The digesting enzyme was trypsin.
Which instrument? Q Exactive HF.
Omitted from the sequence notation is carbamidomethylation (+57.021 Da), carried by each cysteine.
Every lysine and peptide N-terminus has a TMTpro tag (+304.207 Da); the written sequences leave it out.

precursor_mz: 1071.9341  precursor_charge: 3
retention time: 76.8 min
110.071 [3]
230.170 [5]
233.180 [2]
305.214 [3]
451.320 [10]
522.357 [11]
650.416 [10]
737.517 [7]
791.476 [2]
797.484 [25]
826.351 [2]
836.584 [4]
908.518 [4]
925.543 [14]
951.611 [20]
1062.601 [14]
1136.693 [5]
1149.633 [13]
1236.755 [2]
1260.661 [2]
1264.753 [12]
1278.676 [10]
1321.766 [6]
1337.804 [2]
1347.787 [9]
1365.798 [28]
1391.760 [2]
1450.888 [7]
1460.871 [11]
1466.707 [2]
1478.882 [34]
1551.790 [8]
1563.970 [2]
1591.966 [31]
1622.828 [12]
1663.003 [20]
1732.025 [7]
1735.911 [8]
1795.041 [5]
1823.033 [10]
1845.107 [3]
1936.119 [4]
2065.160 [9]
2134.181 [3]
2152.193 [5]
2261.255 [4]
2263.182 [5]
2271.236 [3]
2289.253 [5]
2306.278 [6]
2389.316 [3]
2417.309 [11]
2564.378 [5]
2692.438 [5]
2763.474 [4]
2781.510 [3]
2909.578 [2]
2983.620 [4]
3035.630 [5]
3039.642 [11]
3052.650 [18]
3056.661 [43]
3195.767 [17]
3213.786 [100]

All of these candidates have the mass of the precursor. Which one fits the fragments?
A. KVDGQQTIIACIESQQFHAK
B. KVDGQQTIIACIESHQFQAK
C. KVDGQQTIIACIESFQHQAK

Best fit: B
Tally of matched b and y ions: 25 for A, 31 for B and 27 for C.

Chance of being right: 0.99
Peak assignments: immonium H = 110.07, whole tag = 305.21, y1 = 451.32, y2 = 522.36, y3 = 650.42, b1 = 737.52, y4 = 797.48, b2 = 836.58, y5-17 = 908.52, y5 = 925.54, b3 = 951.61, y6 = 1062.60, b5 = 1136.69, y7 = 1149.63, a6 = 1236.76, y8-18 = 1260.66, b6 = 1264.75, y8 = 1278.68, a7 = 1337.80, b7-18 = 1347.79, b7 = 1365.80, y9 = 1391.76, a8 = 1450.89, b8-18 = 1460.87, b8 = 1478.88, y10 = 1551.79, a9 = 1563.97, b9 = 1591.97, y11 = 1622.83, b10 = 1663.00, y12 = 1735.91, a11 = 1795.04, b11 = 1823.03, b12 = 1936.12, b13 = 2065.16, b14-18 = 2134.18, b14 = 2152.19, a15 = 2261.26, y17 = 2263.18, b15-18 = 2271.24, b15 = 2289.25, a16 = 2389.32, b16 = 2417.31, b17 = 2564.38, b18 = 2692.44, b19 = 2763.47, prec = 3213.79